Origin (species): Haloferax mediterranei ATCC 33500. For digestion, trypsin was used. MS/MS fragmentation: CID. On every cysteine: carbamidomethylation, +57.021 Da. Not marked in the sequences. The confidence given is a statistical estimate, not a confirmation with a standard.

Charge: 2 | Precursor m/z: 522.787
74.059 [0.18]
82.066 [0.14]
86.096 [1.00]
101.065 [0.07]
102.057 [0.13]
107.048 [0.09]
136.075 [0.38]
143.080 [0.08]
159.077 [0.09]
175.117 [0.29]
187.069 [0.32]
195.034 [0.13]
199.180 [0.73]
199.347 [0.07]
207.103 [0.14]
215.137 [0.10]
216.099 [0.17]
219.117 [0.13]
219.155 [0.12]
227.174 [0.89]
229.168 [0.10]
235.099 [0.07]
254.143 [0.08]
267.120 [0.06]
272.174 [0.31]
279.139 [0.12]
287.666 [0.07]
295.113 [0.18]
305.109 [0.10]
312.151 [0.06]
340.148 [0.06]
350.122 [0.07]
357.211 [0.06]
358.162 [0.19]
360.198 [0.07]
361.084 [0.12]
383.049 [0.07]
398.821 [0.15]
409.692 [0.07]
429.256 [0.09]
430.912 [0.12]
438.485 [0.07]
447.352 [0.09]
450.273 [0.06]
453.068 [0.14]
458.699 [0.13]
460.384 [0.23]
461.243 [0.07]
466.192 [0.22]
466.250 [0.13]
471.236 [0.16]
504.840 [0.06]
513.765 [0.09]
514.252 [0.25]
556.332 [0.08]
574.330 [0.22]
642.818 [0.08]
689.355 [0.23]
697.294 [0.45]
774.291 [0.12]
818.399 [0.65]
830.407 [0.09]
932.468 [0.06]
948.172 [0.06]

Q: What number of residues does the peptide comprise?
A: 9 residues.

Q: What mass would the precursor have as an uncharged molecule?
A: The value is 1043.559 Da, the product of (m/z − 1.00728) and 2.

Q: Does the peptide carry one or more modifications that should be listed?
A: Modifications to report: none.

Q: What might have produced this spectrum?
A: ILEDLTGQR
Probability correct: 0.99

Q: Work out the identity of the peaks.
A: y1 = 175.117, y3 = 360.198, y4 = 461.243, y5 = 574.330, y5²⁺ = 287.666, y6 = 689.355, y7 = 818.399, y8²⁺ = 466.250, b2 = 227.174, b4 = 471.236, a2 = 199.180, internal TG = 159.077, internal LT = 215.137, internal LED-H2O = 340.148, internal LED = 358.162, imm(T) = 74.059, imm(L/I) = 86.096

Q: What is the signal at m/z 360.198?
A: m/z 360.198 is assigned as y3, that is, the last 3 residues (GQR), charge 1+.

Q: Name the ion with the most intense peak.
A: m/z 86.096 is identified as imm(L/I), representing the immonium ion of leucine or isoleucine.